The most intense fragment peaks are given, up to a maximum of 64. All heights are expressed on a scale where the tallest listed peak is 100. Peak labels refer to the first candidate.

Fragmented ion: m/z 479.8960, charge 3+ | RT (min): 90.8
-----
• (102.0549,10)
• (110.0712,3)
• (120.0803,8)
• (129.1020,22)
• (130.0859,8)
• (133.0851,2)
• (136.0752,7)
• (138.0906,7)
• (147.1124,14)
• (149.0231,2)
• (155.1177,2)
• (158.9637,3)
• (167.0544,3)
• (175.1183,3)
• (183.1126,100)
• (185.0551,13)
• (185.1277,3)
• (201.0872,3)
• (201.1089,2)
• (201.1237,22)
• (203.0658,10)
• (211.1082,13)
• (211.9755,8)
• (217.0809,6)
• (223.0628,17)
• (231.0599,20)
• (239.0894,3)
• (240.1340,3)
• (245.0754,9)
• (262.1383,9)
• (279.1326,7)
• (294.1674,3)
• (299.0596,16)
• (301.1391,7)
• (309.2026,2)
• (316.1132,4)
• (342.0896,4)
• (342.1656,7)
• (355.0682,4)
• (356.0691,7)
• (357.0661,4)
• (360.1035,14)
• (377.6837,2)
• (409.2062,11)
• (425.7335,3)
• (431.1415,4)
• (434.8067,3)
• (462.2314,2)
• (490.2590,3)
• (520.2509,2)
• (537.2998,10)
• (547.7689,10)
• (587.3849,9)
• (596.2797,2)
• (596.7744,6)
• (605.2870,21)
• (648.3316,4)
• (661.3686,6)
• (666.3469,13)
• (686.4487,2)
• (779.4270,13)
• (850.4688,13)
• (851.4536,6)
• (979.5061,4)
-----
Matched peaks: 147.1124 -> y1 +K | 262.1383 -> y2 +D | 409.2062 -> y3 +F | 537.2998 -> y4 +K | 666.3469 -> y5 +E | 779.4270 -> y6 +L | 850.4688 -> y7 +A | 425.7335 -> y7++ | 979.5061 -> y8 +E | 490.2590 -> y8++ | 547.7689 -> y9++ +D | 605.2870 -> y10++ +D | 129.1020 -> y1-H2O | 130.0859 -> y1-NH3 | 648.3316 -> y5-H2O | 596.2797 -> y10-H2O++ | 596.7744 -> y10-NH3++ | 211.1082 -> b2-H2O | 102.0549 -> a1 | 201.1237 -> a2 | 316.1132 -> DEA internal | 342.0896 -> DDE-H2O internal | 360.1035 -> DDE internal | 431.1415 -> DDEA internal | 120.0803 -> Imm-F
Best hit: EVDDEALEKFDK
Reliability: 99%
Chemical formula: C62H96N14O25 | Theoretical neutral mass: 1436.6671 Da | Matched intensity: 44% | Bonds covered: 10 of 11 | From protein: Beta-lactoglobulin (LGB, P02754) | Location: 143-154 | Precursor neutral mass: 1436.666 Da | Order not shown by the fragments: E1-V2

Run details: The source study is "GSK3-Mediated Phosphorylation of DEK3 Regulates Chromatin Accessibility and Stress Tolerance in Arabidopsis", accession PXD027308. The biological material was derived from Arabidopsis thaliana. Experimental condition: material: seedling nuclei; time: 10 days old; genotype: DEK3-GFP wild type; treatment: GFP immunoprecipitation; extract: anti-GFP pull-down of cross-linked nuclear extract. Cleaved with trypsin. Instrument: Q Exactive (fragmentation by HCD).